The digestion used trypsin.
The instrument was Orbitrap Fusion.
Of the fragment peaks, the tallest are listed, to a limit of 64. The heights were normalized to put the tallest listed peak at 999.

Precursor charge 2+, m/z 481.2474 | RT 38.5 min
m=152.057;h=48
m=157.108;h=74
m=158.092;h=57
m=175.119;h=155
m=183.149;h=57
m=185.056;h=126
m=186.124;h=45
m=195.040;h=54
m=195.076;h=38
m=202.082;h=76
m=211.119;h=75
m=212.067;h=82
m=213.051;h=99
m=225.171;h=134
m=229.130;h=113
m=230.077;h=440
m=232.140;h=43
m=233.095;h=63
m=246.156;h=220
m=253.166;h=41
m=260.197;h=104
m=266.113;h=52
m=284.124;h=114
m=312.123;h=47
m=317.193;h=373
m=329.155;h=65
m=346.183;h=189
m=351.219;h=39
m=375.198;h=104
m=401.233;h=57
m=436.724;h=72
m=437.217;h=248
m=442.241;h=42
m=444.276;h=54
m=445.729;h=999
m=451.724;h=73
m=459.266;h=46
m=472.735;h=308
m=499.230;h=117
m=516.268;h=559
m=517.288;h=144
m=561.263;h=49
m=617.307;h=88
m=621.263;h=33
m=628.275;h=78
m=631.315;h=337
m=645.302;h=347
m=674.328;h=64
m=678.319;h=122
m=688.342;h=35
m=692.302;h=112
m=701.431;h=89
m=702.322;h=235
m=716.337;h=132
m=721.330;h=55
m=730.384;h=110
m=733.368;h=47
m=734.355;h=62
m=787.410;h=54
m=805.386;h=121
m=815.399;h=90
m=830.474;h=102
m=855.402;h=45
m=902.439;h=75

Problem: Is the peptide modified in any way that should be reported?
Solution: No, none.

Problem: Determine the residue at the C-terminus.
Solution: Alanine [A].

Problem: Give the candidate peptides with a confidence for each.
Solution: RLMDEARA (confidence 0.99)

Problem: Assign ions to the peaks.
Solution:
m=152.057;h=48 [?]
m=157.108;h=74 [?]
m=158.092;h=57 [?]
m=175.119;h=155 [?]
m=183.149;h=57 [?]
m=185.056;h=126 [?]
m=186.124;h=45 [?]
m=195.040;h=54 [?]
m=195.076;h=38 [?]
m=202.082;h=76 [?]
m=211.119;h=75 [?]
m=212.067;h=82 [?]
m=213.051;h=99 [?]
m=225.171;h=134 [?]
m=229.130;h=113 [y2-NH3]
m=230.077;h=440 [?]
m=232.140;h=43 [?]
m=233.095;h=63 [?]
m=246.156;h=220 [y2]
m=253.166;h=41 [b2-NH3]
m=260.197;h=104 [?]
m=266.113;h=52 [?]
m=284.124;h=114 [?]
m=312.123;h=47 [?]
m=317.193;h=373 [y3]
m=329.155;h=65 [?]
m=346.183;h=189 [?]
m=351.219;h=39 [?]
m=375.198;h=104 [?]
m=401.233;h=57 [b3]
m=436.724;h=72 [b7^2]
m=437.217;h=248 [?]
m=442.241;h=42 [?]
m=444.276;h=54 [?]
m=445.729;h=999 [?]
m=451.724;h=73 [?]
m=459.266;h=46 [?]
m=472.735;h=308 [prec-NH3^2]
m=499.230;h=117 [b4-NH3]
m=516.268;h=559 [?]
m=517.288;h=144 [?]
m=561.263;h=49 [y5]
m=617.307;h=88 [a5]
m=621.263;h=33 [?]
m=628.275;h=78 [b5-NH3]
m=631.315;h=337 [?]
m=645.302;h=347 [b5]
m=674.328;h=64 [?]
m=678.319;h=122 [?]
m=688.342;h=35 [a6]
m=692.302;h=112 [y6]
m=701.431;h=89 [?]
m=702.322;h=235 [?]
m=716.337;h=132 [b6]
m=721.330;h=55 [?]
m=730.384;h=110 [?]
m=733.368;h=47 [?]
m=734.355;h=62 [?]
m=787.410;h=54 [?]
m=805.386;h=121 [y7]
m=815.399;h=90 [?]
m=830.474;h=102 [?]
m=855.402;h=45 [?]
m=902.439;h=75 [?]
Probably mixed in: DNVDGIGNR [z=2] - y1 175.119, b2 230.077, y3 346.183, y4 459.266, y6 631.315, y7 730.384